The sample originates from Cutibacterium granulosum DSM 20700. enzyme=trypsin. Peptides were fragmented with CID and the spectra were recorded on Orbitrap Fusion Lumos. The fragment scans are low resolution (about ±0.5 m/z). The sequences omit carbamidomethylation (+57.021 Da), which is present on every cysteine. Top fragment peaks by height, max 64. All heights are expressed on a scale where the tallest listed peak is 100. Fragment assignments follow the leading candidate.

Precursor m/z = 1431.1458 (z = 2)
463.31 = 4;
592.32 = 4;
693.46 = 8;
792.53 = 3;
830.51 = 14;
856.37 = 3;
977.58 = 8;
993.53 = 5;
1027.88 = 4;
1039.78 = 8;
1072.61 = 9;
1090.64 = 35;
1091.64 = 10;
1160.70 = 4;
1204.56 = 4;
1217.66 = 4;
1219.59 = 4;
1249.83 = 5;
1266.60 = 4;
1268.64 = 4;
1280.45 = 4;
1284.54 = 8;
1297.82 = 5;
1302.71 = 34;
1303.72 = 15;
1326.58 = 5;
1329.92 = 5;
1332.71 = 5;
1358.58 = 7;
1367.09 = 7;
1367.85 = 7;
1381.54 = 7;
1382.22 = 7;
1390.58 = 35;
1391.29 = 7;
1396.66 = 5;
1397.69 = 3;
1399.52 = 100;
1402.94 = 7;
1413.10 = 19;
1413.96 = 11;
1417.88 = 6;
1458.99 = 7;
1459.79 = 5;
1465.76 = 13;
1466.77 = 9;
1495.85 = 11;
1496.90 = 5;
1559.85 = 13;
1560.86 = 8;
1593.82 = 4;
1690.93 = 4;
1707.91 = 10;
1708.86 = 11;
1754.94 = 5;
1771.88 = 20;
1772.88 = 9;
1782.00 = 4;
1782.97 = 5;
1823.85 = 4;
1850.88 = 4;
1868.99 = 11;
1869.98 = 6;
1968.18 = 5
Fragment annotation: 463.31 -> y4; 592.32 -> y5; 693.46 -> y6; 830.51 -> y7; 856.37 -> b7; 977.58 -> y8; 993.53 -> b8; 1072.61 -> y9-18; 1090.64 -> y9; 1091.64 -> y9 isotope; 1268.64 -> b11; 1302.71 -> y11; 1303.72 -> y11 isotope; 1396.66 -> b12; 1397.69 -> b12 isotope; 1465.76 -> y12; 1466.77 -> y12 isotope; 1559.85 -> b13; 1560.86 -> b13 isotope; 1593.82 -> y13; 1754.94 -> b15-17; 1771.88 -> b15; 1772.88 -> b15 isotope; 1782.00 -> y15; 1782.97 -> y15 isotope; 1850.88 -> y16-18; 1868.99 -> y16; 1869.98 -> y16 isotope
Peptide: HM(ox)TIWGNHSSTQYPDLFHTEVCGK
P(correct): 0.99
Other candidates: none close
Molecular formula: C125H181N35O39S2
Matched intensity: 44%
Cleavages seen: 12 of 23
Neutral mass: 2860.277 Da
Order not fixed by the main ion series: H1-N7, S10-T11, P14-D15, V21-K24